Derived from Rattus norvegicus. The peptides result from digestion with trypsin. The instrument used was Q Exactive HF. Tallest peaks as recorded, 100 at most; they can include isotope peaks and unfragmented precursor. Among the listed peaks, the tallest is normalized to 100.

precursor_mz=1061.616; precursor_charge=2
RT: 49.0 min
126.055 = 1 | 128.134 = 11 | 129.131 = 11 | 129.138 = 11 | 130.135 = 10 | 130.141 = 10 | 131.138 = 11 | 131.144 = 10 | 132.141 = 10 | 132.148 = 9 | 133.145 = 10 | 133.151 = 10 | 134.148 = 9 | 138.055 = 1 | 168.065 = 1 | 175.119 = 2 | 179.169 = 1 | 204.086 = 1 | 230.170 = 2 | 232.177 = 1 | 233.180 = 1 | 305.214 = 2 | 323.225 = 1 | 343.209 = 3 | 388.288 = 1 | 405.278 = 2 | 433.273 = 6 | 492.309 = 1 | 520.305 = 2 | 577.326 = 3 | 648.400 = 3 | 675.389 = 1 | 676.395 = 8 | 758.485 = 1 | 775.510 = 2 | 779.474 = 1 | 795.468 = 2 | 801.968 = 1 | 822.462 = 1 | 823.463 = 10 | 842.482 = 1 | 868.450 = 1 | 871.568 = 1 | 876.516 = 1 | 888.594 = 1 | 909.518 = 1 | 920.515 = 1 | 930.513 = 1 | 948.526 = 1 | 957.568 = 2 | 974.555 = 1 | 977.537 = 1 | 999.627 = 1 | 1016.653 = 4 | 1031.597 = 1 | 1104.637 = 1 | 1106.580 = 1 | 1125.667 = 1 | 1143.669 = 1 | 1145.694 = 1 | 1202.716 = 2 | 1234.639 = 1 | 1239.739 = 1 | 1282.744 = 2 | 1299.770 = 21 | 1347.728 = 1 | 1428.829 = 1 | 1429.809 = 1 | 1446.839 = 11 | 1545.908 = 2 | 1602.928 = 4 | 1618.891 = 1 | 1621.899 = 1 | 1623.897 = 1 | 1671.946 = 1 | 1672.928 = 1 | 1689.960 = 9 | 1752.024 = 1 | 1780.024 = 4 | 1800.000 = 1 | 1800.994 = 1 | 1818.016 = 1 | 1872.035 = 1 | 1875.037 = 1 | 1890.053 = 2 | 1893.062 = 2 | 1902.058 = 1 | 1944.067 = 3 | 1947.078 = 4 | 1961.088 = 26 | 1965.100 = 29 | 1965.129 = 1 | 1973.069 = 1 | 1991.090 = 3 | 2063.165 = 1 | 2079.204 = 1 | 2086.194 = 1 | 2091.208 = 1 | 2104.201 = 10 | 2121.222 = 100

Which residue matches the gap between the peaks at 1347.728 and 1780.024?
Here the gap is 432.296, a match for lysine (K) with a TMTpro tag with its residue mass of 432.302.

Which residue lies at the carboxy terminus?
Residue: arginine (R).

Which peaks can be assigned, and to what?
y(1) 175.119, y(3) 343.209, y(4) 775.510, y(5) 888.594, y(6) 1016.653, y(7) 1145.694, y(8) 1202.716, y(9) 1299.770, y(10) 1446.839, y(11) 1545.908, y(12) 1602.928, y(12)^2 801.968, y(13) 1689.960, b(1) 433.273, b(2) 520.305, b(3) 577.326, b(4) 676.395, b(5) 823.463, b(6) 920.515, b(7) 977.537, b(8) 1106.580, b(9) 1234.639, b(10) 1347.728, b(11) 1780.024, b(13)^2 974.555, y(4)-17 758.485, y(5)-17 871.568, y(6)-17 999.627, y(9)-17 1282.744, y(10)-18 1428.829, y(10)-17 1429.809, y(13)-18 1671.946, y(13)-17 1672.928, a(1) 405.278, a(2) 492.309, a(4) 648.400, a(5) 795.468, a(11) 1752.024, internal PGEQIK(+304.21) 957.568, cleaved tag 305.214, reporter 128.134, reporter 129.131, reporter 129.138, reporter 130.135, reporter 130.141, reporter 131.138, reporter 131.144, reporter 132.141, reporter 132.148, reporter 133.145, reporter 133.151, reporter 134.148

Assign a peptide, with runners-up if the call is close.
(+304.21)-QSGVFPGEQIK(+304.21)PAR, probability 0.99

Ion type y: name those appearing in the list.
y1, y3, y4, y5, y6, y7, y8, y9, y10, y11, y12 and y13.

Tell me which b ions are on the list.
b1, b2, b3, b4, b5, b6, b7, b8, b9, b10, b11 and b13.